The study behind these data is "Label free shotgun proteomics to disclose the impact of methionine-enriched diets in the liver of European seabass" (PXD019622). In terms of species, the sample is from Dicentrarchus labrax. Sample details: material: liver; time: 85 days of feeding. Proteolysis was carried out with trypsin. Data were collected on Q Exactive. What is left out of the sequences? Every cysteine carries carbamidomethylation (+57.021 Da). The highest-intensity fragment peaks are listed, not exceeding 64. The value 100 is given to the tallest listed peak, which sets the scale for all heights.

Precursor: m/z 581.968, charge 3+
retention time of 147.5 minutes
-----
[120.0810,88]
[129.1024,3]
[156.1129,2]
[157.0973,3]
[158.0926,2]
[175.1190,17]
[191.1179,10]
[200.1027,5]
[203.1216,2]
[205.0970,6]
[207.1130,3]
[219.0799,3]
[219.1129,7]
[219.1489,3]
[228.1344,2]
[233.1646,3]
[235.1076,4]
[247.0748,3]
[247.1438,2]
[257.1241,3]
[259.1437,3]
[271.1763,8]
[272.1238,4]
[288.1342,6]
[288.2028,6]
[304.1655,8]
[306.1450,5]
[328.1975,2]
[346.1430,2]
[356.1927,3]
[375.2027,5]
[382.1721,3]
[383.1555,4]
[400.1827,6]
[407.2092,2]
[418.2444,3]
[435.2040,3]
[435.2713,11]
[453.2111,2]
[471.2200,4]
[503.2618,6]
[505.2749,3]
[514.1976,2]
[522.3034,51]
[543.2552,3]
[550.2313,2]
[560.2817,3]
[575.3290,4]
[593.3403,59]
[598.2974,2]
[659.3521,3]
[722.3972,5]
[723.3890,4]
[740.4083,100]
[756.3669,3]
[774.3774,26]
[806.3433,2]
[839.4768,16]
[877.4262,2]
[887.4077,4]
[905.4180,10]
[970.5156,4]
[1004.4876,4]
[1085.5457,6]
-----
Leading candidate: FGVAQGVDMVFASFIR
Confidence: 99%
Other contenders: none
Mods: none
Elemental formula: C81H122N20O21S
Residues whose order the peaks leave open: F1-G2
Identified fragments: imm. F 120.0810, internal-GV-CO 129.1024, internal-GV 157.0973, y1-NH3 158.0926, y1 175.1190, internal-FA-CO 191.1179, internal-AQ 200.1027, b2 205.0970, internal-SF-CO 207.1130, internal-DM-CO 219.0799, internal-FA 219.1129, internal-VF-CO 219.1489, internal-GVA 228.1344, internal-SF 235.1076, internal-DM 247.0748, internal-VF 247.1438, internal-AQG 257.1241, y2-NH3 271.1763, internal-GVD 272.1238, internal-FAS-H2O 288.1342, y2 288.2028, b3 304.1655, internal-FAS 306.1450, internal-VDM 346.1430, internal-GVAQ 356.1927, b4 375.2027, internal-QGVD 400.1827, y3-NH3 418.2444, y3 435.2713, internal-FASF 453.2111, b5 503.2618, y4-NH3 505.2749, y4 522.3034, b6-NH3 543.2552, b6 560.2817, y5-H2O 575.3290, y5 593.3403, b7 659.3521, y6-H2O 722.3972, y6-NH3 723.3890, y6 740.4083, b8-H2O 756.3669, b8 774.3774, y7 839.4768, a9 877.4262, b9-H2O 887.4077, b9 905.4180, y8 970.5156, b10 1004.4876, y9 1085.5457